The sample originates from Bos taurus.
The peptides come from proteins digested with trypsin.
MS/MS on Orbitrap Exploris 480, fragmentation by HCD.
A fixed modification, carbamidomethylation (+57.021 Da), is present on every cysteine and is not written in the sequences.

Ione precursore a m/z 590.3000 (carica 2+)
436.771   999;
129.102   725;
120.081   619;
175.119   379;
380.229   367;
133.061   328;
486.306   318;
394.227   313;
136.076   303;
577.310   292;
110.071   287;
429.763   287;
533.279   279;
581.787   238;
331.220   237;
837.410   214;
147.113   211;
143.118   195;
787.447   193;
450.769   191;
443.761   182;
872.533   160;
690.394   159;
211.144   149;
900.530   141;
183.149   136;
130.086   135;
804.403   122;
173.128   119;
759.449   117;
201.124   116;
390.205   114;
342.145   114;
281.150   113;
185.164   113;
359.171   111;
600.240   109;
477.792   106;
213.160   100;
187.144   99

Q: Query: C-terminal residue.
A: R, arginine.

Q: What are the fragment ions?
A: y1 +R at 175.119, y2 +R at 331.220, y8++ at 533.279, b3 +NPF at 359.171, y6-NH3 at 804.403, b3-NH3 at 342.145, p-NH3++ at 581.787, imm(F) at 120.081

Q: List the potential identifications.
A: NPFFLDDRR
Posterior probability: 0.98

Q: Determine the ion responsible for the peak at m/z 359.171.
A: m/z 359.171: b3, the first 3 residues (NPF), charge 1+.